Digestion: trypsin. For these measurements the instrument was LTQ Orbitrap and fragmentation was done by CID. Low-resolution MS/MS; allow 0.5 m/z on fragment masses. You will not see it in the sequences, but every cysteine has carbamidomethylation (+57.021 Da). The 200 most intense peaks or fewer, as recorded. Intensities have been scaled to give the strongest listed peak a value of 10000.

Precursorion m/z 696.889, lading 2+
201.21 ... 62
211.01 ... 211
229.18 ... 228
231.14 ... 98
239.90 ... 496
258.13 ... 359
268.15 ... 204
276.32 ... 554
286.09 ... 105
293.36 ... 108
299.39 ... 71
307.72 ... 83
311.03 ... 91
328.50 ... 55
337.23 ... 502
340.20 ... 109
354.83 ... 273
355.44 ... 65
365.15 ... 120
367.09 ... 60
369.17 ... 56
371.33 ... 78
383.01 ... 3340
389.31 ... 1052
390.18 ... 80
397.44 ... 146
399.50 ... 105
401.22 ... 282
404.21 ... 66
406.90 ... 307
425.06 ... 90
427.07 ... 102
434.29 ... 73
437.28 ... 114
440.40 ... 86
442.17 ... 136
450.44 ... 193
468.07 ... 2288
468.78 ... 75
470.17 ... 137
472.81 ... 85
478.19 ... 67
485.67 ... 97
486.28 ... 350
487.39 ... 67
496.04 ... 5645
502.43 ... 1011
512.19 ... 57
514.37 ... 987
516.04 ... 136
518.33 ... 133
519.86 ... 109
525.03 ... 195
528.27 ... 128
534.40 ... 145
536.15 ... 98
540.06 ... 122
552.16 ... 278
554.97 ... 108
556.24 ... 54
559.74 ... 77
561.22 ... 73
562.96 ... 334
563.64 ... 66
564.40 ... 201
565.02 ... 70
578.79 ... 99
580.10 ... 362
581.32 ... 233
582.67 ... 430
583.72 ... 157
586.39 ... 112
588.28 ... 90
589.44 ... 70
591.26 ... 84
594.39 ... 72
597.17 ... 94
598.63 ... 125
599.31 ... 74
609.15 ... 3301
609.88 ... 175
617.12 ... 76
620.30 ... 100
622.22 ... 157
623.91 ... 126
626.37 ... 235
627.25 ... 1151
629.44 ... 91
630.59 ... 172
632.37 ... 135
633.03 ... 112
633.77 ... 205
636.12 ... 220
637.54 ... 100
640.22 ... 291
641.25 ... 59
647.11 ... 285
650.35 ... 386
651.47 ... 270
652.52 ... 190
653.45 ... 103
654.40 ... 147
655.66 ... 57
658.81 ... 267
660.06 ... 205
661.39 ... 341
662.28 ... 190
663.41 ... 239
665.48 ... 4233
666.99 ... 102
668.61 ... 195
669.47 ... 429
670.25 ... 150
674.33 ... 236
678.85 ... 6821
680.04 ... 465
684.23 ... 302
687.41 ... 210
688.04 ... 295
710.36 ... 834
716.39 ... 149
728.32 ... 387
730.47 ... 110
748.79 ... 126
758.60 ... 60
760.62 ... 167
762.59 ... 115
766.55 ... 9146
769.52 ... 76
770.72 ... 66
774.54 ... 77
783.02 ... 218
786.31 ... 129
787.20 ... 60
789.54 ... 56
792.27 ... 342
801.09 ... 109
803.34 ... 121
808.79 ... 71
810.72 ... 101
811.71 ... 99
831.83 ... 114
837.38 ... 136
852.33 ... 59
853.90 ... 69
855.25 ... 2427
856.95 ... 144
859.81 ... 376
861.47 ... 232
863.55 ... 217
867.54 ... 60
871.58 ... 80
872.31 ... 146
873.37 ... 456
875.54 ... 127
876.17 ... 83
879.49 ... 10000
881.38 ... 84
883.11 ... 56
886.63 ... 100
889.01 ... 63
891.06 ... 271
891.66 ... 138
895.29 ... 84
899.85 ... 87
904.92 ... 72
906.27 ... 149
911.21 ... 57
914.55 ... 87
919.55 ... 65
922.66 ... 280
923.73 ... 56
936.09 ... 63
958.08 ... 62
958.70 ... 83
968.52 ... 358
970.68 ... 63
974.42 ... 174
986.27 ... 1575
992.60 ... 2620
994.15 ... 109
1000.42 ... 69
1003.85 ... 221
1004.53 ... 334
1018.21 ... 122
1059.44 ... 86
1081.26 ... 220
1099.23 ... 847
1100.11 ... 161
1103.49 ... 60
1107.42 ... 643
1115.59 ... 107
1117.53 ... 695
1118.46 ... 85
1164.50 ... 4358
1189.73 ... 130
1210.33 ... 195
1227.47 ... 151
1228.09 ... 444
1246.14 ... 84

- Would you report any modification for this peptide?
  The answer is no.

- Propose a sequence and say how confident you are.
  EVGDILTYILEK (confidence 99%)

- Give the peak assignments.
  m/z 211.01: b(2)-H2O
m/z 229.18: b(2)
m/z 268.15: b(3)-H2O
m/z 276.32: y(2)
m/z 389.31: y(3)
m/z 390.18: y(3) isotope
m/z 401.22: b(4)
m/z 486.28: a(5)
m/z 502.43: y(4)
m/z 514.37: b(5)
m/z 627.25: b(6)
m/z 665.48: y(5)
m/z 710.36: b(7)-H2O
m/z 728.32: b(7)
m/z 766.55: y(6)
m/z 861.47: y(7)-H2O
m/z 873.37: b(8)-H2O
m/z 879.49: y(7)
m/z 992.60: y(8)
m/z 1004.53: b(9)
m/z 1117.53: b(10)
m/z 1118.46: b(10) isotope
m/z 1164.50: y(10)

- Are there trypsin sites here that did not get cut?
  No.